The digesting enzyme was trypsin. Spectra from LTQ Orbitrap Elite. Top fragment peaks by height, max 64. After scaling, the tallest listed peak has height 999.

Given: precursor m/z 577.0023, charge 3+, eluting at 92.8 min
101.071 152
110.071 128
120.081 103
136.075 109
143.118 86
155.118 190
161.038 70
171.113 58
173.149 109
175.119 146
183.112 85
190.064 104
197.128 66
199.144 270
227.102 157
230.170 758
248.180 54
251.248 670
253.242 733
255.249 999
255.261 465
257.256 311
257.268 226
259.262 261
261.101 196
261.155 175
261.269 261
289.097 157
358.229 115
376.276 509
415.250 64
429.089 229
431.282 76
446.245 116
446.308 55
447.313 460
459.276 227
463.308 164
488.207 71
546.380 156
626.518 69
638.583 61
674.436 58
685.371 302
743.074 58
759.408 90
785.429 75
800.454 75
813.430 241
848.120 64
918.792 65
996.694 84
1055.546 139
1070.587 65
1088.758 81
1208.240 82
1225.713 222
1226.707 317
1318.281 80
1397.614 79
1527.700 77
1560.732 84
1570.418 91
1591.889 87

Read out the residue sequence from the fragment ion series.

The uncharged mass of the precursor at m/z 577.0023 (3+) is 1727.985 Da.

y ladder, read from the C-terminal end, beginning with water plus a proton (19.018):
y1 376.276: +357.258 = K(+229.16)
y2 447.313: +71.037 = A
y3 546.380: +99.067 = V
y4 674.436: +128.056 = Q
What remains between the final y ion and the whole peptide (MH+)? 1054.56 = unidentified residues

From the N-terminus, the b series, with one proton (1.007) as its origin:
b1 358.229: +357.222 = Q with the terminal +229.16
b2 459.276: +101.047 = T
b4 685.371: +226.095 = maybe E + P; order not shown
b5 813.430: +128.059 = Q

Given the precursor mass, the b ion at 813.430 and the y ion at 674.436 break bonds that are 242.13 apart: maybe E + L/I; order not shown

Putting the steps together: (tmt)-QT{226.095}Q{242.13}QVAK(tmt). This is not a full sequence.

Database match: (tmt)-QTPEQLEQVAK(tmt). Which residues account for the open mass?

226.095 = PE (calculated 226.095)
242.13 = LE (calculated 242.127)
Total: 1727.982 Da calculated, 1727.985 Da from the precursor.

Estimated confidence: firm, 99%
Peak labels:
y1: 376.28
y2: 447.31
y3: 546.38
y4: 674.44
b1: 358.23
b2: 459.28
b4: 685.37
b5: 813.43
a2: 431.28
immonium Q: 101.07
intact tag: 230.17